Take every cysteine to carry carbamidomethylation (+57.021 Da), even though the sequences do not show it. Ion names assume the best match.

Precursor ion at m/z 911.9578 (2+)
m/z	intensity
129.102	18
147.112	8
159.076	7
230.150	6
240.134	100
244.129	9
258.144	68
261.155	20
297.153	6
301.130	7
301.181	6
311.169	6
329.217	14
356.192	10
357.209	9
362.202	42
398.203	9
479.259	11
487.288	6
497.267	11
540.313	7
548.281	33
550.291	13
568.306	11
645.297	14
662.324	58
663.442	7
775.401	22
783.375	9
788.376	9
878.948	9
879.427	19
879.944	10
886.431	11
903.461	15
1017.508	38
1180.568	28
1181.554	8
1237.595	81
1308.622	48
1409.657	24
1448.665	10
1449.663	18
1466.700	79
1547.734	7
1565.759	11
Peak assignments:
147.112: y1 +K
261.155: y2 +N
362.202: y3 +T
548.281: y4 +W
662.324: y5 +N
775.401: y6 +I
903.461: y7 +Q
1017.508: y8 +N
1180.568: y9 +Y
1237.595: y10 +G
1308.622: y11 +A
1409.657: y12 +T
1466.700: y13 +G
1565.759: y14 +V
783.375: y14 2+
258.144: b3 +GSI
357.209: b4 +V
129.102: y1-H2O
244.129: y2-NH3
645.297: y5-NH3
886.431: y7-NH3
1448.665: y13-H2O
1449.663: y13-NH3
1547.734: y14-H2O
240.134: b3-H2O
497.267: b6-H2O
568.306: b7-H2O
788.376: b9-H2O
230.150: a3
329.217: a4
159.076: internal-GT
301.130: internal-NW
356.192: internal-NQI
Best candidate: GSIVGTAGYNQINWTNK [99%]
Modified residues: none; Chemical formula: C80H123N23O26; Monoisotopic mass: 1821.9010 Da; Error: +0.0 ppm; Share of listed intensity explained: 88%; Source protein: Ribosomal-protein-serine N-acetyltransferase (BATR1942_00425, A0ABM5LT43); Taxon: Bacillus atrophaeus; Observed mass: 1821.901 Da; Order not shown by the fragments: G1-I3

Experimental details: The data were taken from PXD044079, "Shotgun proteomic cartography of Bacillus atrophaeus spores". The sample under study is from Bacillus atrophaeus ATCC 9372. Shotgun proteomics was used to catalogue the proteome of Bacillus atrophaeus spores, a biological indicator used to test decontamination procedures. Four spore protein samples were analysed. The sample: strain: ATCC 9372; material: spores; extract: SDS-PAGE single band, trypsin digest. Protein cleavage by trypsin. The spectra were recorded on Q Exactive HF.